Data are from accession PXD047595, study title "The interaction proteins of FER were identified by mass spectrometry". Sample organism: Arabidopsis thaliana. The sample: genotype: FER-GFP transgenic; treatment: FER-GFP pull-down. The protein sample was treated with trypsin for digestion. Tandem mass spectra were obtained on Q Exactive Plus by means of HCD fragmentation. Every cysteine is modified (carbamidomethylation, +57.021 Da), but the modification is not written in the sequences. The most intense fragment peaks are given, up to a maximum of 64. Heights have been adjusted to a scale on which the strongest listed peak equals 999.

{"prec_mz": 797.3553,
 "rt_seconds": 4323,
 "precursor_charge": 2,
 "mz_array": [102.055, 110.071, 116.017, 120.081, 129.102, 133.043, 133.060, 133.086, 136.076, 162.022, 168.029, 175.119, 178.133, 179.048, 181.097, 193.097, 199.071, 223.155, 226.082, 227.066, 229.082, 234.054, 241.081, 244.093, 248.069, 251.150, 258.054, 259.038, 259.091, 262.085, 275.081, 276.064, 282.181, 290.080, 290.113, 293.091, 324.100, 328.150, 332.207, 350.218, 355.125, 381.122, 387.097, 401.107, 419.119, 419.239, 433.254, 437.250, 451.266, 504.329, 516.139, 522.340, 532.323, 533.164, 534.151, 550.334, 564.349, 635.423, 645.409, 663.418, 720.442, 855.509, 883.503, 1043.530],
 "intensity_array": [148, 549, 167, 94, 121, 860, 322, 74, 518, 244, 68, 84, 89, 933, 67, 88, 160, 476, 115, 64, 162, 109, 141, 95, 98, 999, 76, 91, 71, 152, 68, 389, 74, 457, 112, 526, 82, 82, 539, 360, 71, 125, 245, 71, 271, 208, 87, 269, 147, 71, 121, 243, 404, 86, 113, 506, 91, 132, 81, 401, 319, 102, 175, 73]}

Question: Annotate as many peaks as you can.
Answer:
179.05: y1
293.09: y2
251.15: b2
350.22: b3
437.25: b4
550.33: b5
663.42: b6
720.44: b7
883.50: b8
1043.53: b9
275.08: y2-H2O
276.06: y2-NH3
533.16: y4-H2O
534.15: y4-NH3
419.24: b4-H2O
532.32: b5-H2O
645.41: b6-H2O
433.25: b8-H2O²⁺
223.16: a2
522.34: a5
635.42: a6
855.51: a8
226.08: int EN-H2O
241.08: int EE-H2O
244.09: int EN
259.09: int EE
262.09: int CE-CO
290.08: int CE
324.10: int YC
381.12: int GYC
419.12: int CEE
102.06: immonium E
110.07: immonium H
133.04: immonium C(cam)
136.08: immonium Y

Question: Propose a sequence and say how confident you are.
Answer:
1. HLVSLIGYCEENC, probability 0.99